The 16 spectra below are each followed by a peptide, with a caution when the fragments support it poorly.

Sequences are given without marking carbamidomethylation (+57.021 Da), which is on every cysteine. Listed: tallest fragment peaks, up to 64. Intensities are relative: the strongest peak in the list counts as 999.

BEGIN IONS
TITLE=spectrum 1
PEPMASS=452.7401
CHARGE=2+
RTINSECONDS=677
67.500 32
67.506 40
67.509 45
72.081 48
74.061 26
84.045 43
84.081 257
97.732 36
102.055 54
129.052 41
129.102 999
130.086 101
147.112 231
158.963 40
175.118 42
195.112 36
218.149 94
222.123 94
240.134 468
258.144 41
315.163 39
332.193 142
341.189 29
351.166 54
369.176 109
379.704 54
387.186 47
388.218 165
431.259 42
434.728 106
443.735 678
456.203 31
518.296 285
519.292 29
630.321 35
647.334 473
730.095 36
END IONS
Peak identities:
  147.112 y1 +K
  218.149 y2 +A
  332.193 y3 +N
  431.259 y4 +V
  518.296 y5 +S
  647.334 y6 +E
  388.218 y7++ +K
  258.144 b2 +EK
  387.186 b3 +E
  129.102 y1-H2O
  130.086 y1-NH3
  315.163 y3-NH3
  379.704 y7-NH3++
  240.134 b2-H2O
  369.176 b3-H2O
  456.203 b4-H2O
  102.055 a1
  443.735 parent-H2O++
  72.081 imm. V
  84.045 imm. E-H2O
  84.081 imm. K-NH3
Assignment: EKESVNAK 99%
Precursor mass error: -0.6 ppm

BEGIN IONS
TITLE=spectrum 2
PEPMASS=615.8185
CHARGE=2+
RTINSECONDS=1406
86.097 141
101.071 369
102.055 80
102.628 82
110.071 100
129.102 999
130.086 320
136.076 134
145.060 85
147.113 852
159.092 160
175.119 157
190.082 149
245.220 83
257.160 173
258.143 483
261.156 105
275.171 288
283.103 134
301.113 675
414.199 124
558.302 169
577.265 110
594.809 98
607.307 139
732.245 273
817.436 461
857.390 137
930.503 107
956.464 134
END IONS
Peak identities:
  147.113 y1 +K
  261.156 y2 +N
  817.436 y6
  930.503 y7 +L
  301.113 b3 +AND
  414.199 b4 +L
  129.102 y1-H2O
  130.086 y1-NH3
  283.103 b3-H2O
  607.307 parent-NH3++
  86.097 imm. L/I
  159.092 imm. W
Assignment: ANDLDVRWNK 85%; else anything else 15%
Precursor mass error: +5.8 ppm

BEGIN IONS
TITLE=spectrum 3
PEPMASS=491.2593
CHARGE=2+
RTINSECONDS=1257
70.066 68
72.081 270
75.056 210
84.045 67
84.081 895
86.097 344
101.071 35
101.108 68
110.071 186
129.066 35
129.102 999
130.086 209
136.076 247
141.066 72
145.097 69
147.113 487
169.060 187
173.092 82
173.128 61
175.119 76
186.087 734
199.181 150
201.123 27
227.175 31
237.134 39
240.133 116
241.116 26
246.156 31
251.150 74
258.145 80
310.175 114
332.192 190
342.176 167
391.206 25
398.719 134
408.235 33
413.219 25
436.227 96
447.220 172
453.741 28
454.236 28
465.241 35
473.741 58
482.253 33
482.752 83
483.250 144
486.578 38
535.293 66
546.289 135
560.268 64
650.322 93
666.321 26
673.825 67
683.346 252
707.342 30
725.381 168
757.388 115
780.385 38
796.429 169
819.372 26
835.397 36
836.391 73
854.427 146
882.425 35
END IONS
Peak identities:
  147.113 y1 +K
  332.192 y3 +GQ
  447.220 y4 +D
  546.289 y5 +V
  683.346 y6 +H
  342.176 y6++
  796.429 y7 +L
  398.719 y7++
  186.087 b2 +GQ
  436.227 b4 +LH
  535.293 b5 +V
  650.322 b6 +D
  707.342 b7 +G
  835.397 b8 +Q
  129.102 y1-H2O
  130.086 y1-NH3
  258.145 y2-NH3
  666.321 y6-NH3
  453.741 y8-H2O++
  454.236 y8-NH3++
  169.060 b2-NH3
  408.235 a4
  482.253 parent-H2O++
  482.752 parent-NH3++
  237.134 internal-HV
  251.150 internal-LH
  465.241 internal-LHVD
  72.081 imm. V
  84.045 imm. Q-NH3
  84.081 imm. K-NH3
  86.097 imm. L/I
  101.071 imm. Q
  101.108 imm. K
  110.071 imm. H
Assignment: GQLHVDGQK 99%
Precursor mass error: +0.1 ppm

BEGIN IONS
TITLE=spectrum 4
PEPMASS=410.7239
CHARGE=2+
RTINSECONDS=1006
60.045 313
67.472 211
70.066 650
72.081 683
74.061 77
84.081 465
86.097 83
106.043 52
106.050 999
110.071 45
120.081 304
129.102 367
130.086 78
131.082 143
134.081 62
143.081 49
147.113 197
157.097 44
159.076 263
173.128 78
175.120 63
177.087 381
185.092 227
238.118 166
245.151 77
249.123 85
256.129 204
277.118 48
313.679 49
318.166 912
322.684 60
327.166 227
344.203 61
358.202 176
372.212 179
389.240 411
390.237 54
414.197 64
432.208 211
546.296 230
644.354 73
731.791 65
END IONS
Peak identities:
  147.113 y1 +K
  389.240 y3 +IE
  432.208 b4
  129.102 y1-H2O
  130.086 y1-NH3
  372.212 y3-NH3
  327.166 b3-H2O
  414.197 b4-H2O
  60.045 imm. S
  74.061 imm. T
  84.081 imm. K-NH3
  86.097 imm. L/I
Assignment: KTDSIEK 60%; else anything else 40%

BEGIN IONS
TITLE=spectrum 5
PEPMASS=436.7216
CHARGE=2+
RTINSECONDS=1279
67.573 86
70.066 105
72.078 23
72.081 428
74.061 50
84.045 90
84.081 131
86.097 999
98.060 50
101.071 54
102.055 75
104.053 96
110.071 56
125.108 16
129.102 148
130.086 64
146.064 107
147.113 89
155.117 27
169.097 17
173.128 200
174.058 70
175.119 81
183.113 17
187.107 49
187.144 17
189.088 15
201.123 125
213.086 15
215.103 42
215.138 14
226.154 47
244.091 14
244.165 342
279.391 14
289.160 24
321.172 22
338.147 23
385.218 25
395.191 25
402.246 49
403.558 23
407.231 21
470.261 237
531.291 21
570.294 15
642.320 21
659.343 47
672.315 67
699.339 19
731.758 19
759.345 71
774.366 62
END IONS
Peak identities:
  147.113 y1 +K
  244.165 y2 +P
  470.261 y4 +PE
  672.315 y6 +SD
  759.345 y7 +S
  201.123 b2 +LS
  129.102 y1-H2O
  130.086 y1-NH3
  226.154 y2-H2O
  183.113 b2-H2O
  173.128 a2
  213.086 internal-DP
  70.066 imm. P
  84.045 imm. E-H2O
  84.081 imm. K-NH3
  86.097 imm. L/I
  102.055 imm. E
Assignment: LSSDPEPK 99%
Precursor mass error: -0.1 ppm

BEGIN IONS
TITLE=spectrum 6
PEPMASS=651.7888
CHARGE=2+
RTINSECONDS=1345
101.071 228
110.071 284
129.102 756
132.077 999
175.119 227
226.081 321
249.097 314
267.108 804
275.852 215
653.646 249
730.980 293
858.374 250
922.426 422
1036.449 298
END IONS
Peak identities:
  175.119 y1 +R
  922.426 y7
  1036.449 y8 +N
  267.108 b2 +EH
  249.097 b2-H2O
  101.071 imm. Q
  110.071 imm. H
Assignment: EHNPTQYEER 90%
Precursor mass error: -0.5 ppm

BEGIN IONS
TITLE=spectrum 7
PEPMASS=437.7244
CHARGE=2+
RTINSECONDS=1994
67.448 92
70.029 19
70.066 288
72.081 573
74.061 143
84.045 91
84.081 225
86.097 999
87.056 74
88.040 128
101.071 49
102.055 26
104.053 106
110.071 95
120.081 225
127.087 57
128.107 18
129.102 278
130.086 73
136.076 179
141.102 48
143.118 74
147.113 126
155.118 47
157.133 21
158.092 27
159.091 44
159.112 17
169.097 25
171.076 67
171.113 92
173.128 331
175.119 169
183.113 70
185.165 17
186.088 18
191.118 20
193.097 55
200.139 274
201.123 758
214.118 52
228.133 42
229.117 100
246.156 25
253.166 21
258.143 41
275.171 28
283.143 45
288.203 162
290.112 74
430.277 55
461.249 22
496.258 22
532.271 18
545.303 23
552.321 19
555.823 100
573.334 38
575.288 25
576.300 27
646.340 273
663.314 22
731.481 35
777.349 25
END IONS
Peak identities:
  147.113 y1 +K
  275.171 y2 +Q
  461.249 y3 +W
  575.288 y4 +N
  229.117 b2 +DI
  129.102 y1-H2O
  130.086 y1-NH3
  258.143 y2-NH3
  88.040 a1
  201.123 a2
  84.045 imm. Q-NH3
  84.081 imm. K-NH3
  86.097 imm. L/I
  87.056 imm. N
  101.071 imm. Q
  159.091 imm. W
Assignment: DIANWQK 99%
Precursor mass error: -0.3 ppm

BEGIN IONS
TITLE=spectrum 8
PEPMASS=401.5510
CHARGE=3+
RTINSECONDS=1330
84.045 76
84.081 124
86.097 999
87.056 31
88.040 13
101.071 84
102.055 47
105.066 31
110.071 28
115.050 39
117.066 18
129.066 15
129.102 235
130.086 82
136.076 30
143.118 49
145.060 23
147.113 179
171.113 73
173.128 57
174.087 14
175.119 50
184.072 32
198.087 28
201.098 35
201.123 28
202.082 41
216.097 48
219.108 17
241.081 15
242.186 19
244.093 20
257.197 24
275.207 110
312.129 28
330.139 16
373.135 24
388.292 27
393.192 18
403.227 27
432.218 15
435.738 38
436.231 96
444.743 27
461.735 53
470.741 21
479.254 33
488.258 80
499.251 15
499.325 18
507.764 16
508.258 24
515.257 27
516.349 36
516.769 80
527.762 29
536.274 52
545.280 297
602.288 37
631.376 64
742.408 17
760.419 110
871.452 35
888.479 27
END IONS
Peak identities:
  147.113 y1 +K
  488.258 y9++
  742.408 b7
  435.738 b8++ +Q
  129.102 y1-H2O
  130.086 y1-NH3
  479.254 y9-H2O++
  101.071 a1
  84.045 imm. E-H2O
  84.081 imm. K-NH3
  86.097 imm. L/I
  102.055 imm. E
Assignment: QVGEIKSQEGK 90%
Precursor mass error: +0.8 ppm

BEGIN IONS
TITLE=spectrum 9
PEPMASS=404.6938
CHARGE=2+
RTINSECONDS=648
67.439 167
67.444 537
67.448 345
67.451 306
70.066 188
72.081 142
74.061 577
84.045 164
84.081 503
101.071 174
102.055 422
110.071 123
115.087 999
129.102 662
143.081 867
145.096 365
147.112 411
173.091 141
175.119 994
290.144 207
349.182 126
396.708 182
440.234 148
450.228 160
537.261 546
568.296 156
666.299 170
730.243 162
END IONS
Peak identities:
  175.119 y1 +R
  349.182 y3 +SS
  450.228 y4 +T
  537.261 y5 +S
  666.299 y6 +E
  143.081 b2 +AA
  115.087 a2
  74.061 imm. T
  84.045 imm. E-H2O
  102.055 imm. E
Assignment: AAESTSSR 99%
Precursor mass error: +1.0 ppm

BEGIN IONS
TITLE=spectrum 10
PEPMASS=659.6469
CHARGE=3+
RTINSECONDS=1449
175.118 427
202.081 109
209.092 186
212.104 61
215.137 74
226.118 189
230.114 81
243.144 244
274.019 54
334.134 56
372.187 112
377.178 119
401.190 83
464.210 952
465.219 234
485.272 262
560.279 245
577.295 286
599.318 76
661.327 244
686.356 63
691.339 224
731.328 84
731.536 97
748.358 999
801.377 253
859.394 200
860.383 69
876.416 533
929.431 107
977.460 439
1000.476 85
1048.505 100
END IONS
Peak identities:
  175.118 y1 +R
  377.178 y3 +SD
  464.210 y4 +S
  577.295 y5 +I
  691.339 y6 +N
  748.358 y7 +G
  876.416 y8 +Q
  977.460 y9 +T
  1048.505 y10 +A
  243.144 b2 +NK
  372.187 b3 +E
  485.272 b4 +I
  599.318 b5 +N
  686.356 b6 +S
  801.377 b7 +D
  401.190 b7++
  929.431 b8 +Q
  465.219 b8++
  1000.476 b9 +A
  731.328 y7-NH3
  859.394 y8-NH3
  226.118 b2-NH3
  202.081 internal-NS
  212.104 internal-TQ-H2O
  230.114 internal-TQ
Assignment: NKEINSDQATQGNISSDR 99%
Precursor mass error: -0.3 ppm

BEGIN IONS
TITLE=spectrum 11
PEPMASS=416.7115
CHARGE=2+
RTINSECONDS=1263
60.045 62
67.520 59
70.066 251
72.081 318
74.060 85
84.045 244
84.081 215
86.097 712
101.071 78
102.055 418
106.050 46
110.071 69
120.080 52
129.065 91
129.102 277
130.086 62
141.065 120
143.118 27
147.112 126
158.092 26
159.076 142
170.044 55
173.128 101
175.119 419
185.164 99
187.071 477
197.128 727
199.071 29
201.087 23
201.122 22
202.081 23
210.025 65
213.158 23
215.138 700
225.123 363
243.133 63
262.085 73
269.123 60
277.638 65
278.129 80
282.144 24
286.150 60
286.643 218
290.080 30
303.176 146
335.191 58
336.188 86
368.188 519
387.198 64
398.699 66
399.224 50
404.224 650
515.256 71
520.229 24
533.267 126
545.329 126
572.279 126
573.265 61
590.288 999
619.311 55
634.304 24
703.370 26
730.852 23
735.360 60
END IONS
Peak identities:
  175.119 y1 +R
  303.176 y2 +Q
  404.224 y3 +T
  533.267 y4 +E
  590.288 y5 +G
  703.370 y6 +L
  243.133 b2 +EL
  158.092 y1-NH3
  286.150 y2-NH3
  387.198 y3-NH3
  515.256 y4-H2O
  572.279 y5-H2O
  573.265 y5-NH3
  286.643 y5-H2O++
  225.123 b2-H2O
  282.144 b3-H2O
  102.055 a1
  215.138 a2
  159.076 internal-GE-CO
  187.071 internal-GE
  74.060 imm. T
  84.045 imm. E-H2O
  86.097 imm. L/I
  101.071 imm. Q
Assignment: ELGETQR 99%
Precursor mass error: -0.2 ppm

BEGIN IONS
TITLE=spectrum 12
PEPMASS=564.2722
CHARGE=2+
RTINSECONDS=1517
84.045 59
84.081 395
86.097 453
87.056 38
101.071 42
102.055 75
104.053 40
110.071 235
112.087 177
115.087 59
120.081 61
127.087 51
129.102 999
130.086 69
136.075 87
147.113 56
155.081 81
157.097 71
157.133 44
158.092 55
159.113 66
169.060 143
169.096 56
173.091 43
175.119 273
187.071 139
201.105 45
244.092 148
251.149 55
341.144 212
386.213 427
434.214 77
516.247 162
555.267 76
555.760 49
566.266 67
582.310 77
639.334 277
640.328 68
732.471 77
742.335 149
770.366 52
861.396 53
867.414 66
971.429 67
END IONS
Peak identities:
  175.119 y1 +R
  386.213 y4 +PGG
  187.071 b2 +[+42.0106]-SG
  244.092 b3 +G
  341.144 b4 +P
  742.335 b8
  158.092 y1-NH3
  582.310 y6-NH3
  639.334 y7-NH3
  770.366 y8-NH3
  867.414 y9-NH3
  434.214 y9-NH3++
  169.060 b2-H2O
  102.055 a1
  555.267 parent-H2O++
  555.760 parent-NH3++
  104.053 imm. M
  112.087 imm. R-NH3
Assignment: [+42.0106]-SGGPMGGRPGGR 90%
Precursor mass error: -0.3 ppm

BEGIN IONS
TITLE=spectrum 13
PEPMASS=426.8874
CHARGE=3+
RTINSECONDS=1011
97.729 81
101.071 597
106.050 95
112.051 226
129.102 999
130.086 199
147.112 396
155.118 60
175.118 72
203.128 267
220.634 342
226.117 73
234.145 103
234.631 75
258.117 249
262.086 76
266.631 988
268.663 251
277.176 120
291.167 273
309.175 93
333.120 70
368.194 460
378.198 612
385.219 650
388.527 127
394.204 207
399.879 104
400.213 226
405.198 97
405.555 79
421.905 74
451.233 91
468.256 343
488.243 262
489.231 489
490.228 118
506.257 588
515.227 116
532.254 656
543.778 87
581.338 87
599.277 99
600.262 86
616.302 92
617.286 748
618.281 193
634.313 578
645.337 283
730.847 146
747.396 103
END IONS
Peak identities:
  147.112 y1 +K
  234.145 y2 +S
  291.167 y3 +G
  378.198 y4 +S
  506.257 y5 +Q
  634.313 y6 +Q
  747.396 y7 +L
  385.219 b4
  532.254 b5 +M[+15.9949]
  266.631 b5++
  645.337 b6 +L
  451.233 b8++ +QQ
  129.102 y1-H2O
  130.086 y1-NH3
  488.243 y5-H2O
  489.231 y5-NH3
  616.302 y6-H2O
  617.286 y6-NH3
  368.194 b4-NH3
  468.256 b5-CH4SO
  515.227 b5-NH3
  258.117 b5-NH3++
  581.338 b6-CH4SO
  405.555 parent-CH4SO+++
  262.086 internal-NM[+15.9949]
  333.120 internal-ANM[+15.9949]
  101.071 imm. Q
Assignment: KAANM[+15.9949]LQQSGSK 99%
Precursor mass error: +0.5 ppm

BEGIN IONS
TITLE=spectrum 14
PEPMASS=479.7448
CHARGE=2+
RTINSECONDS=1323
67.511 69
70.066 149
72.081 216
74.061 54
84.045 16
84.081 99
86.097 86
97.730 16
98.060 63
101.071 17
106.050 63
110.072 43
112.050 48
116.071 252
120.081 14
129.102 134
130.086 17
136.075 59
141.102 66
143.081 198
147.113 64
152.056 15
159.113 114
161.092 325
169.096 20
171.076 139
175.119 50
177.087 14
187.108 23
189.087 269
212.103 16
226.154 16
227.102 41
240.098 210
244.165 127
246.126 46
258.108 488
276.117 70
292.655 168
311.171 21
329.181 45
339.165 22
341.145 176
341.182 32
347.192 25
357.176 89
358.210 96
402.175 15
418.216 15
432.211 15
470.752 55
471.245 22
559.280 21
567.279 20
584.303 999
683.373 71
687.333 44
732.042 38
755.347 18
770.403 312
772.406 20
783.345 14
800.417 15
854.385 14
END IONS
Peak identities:
  147.113 y1 +K
  244.165 y2 +P
  358.210 y3 +N
  584.303 y5 +PE
  292.655 y5++
  683.373 y6 +V
  770.403 y7 +S
  189.087 b2 +ST
  276.117 b3 +S
  129.102 y1-H2O
  130.086 y1-NH3
  226.154 y2-H2O
  341.182 y3-NH3
  567.279 y5-NH3
  171.076 b2-H2O
  258.108 b3-H2O
  357.176 b4-H2O
  161.092 a2
  159.113 internal-SV-CO
  169.096 internal-SV-H2O
  187.108 internal-SV
  212.103 internal-NP
  227.102 internal-PE
  341.145 internal-PEN
  70.066 imm. P
  72.081 imm. V
  74.061 imm. T
  84.045 imm. E-H2O
  84.081 imm. K-NH3
Assignment: STSVPENPK 99%
Precursor mass error: -1.7 ppm

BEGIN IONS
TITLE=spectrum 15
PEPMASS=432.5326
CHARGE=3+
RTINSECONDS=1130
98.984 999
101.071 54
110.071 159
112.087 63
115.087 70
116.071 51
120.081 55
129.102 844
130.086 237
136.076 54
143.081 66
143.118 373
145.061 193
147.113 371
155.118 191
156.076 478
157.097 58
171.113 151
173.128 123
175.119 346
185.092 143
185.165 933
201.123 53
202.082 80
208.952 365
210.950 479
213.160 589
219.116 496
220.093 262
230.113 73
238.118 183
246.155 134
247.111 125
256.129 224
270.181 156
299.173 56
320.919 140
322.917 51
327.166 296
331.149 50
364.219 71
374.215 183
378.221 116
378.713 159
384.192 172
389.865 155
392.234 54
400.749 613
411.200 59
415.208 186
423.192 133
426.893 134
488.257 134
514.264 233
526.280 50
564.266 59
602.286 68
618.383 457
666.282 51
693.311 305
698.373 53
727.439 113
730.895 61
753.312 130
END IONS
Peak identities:
  175.119 y1 +R
  246.155 y2 +A
  374.215 y3 +Q
  488.257 y4 +N
  514.264 b4
  331.149 b5++ +M[+15.9949]
  411.200 parent-CH4SO+++
  101.071 imm. Q
  112.087 imm. R-NH3
Assignment: RIEDM[+15.9949]M[+15.9949]NQAR 90%
Precursor mass error: +0.1 ppm

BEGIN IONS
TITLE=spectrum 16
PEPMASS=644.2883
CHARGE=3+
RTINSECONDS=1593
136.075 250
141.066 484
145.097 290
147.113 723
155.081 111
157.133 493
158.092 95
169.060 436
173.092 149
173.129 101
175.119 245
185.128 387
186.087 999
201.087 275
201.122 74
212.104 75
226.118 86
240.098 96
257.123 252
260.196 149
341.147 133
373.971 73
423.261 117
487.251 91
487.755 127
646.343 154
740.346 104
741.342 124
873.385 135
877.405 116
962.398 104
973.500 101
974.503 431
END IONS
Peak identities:
  147.113 y1 +K
  260.196 y2 +I
  423.261 y3 +Y
  740.346 y6 +SDD
  877.405 y7 +H
  873.385 y14++
  186.087 b2 +AN
  257.123 b3 +A
  169.060 b2-NH3
  240.098 b3-NH3
  158.092 a2
  173.092 internal-AE-CO
  201.087 internal-AE
  136.075 imm. Y
Assignment: ANAEEM[+15.9949]TKYHSDDYIK 90%
Precursor mass error: +0.8 ppm

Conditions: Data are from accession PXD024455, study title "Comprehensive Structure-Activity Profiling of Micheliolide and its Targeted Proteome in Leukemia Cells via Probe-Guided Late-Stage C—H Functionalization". The sample was obtained from Homo sapiens. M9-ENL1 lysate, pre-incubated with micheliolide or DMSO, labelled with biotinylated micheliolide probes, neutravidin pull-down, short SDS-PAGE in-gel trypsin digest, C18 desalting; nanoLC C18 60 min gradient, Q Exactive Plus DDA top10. Recorded for this sample: strain: M9-ENL1; material: cell lysate; extract: neutravidin pull-down with biotinylated micheliolide probe. Peptides were generated by digestion with trypsin. Run on Q Exactive Plus, fragmented with HCD.